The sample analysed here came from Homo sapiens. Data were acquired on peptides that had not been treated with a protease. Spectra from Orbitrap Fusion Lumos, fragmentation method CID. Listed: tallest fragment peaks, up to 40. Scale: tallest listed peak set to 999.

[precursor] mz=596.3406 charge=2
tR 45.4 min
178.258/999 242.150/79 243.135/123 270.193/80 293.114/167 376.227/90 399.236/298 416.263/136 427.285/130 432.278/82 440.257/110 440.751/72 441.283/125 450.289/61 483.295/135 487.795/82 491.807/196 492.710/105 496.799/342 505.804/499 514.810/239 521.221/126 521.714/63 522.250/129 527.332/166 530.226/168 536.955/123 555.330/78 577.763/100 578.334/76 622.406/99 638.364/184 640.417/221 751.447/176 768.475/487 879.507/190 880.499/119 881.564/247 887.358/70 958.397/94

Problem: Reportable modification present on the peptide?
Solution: No reportable modification.

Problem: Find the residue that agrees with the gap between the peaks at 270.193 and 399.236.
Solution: The gap amounts to 129.043; the matching residue is glutamate (E) at residue mass 129.043.

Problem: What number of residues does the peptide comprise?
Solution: Residues: 9.

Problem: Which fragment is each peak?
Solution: 270.193 (b2 +RL) | 399.236 (b3 +E) | 527.332 (b4 +K) | 640.417 (b5 +L) | 768.475 (b6 +Q) | 881.564 (b7 +L) | 441.283 (b7^2+) | 505.804 (b8^2+ +E) | 293.114 (y2-18) | 622.406 (b5-18) | 751.447 (b6-17) | 376.227 (b6-17^2+) | 432.278 (b7-18^2+) | 496.799 (b8-18^2+) | 242.150 (internal LQ) | 243.135 (internal LE)

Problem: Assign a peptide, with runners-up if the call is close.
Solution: RLEKLQLEY
Assignment confidence: 0.99

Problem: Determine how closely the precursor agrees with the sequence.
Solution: Referenced to the computed m/z of 596.3402, the error is +0.6 ppm.

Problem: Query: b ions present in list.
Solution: b2, b3, b4, b5, b6, b7 and b8.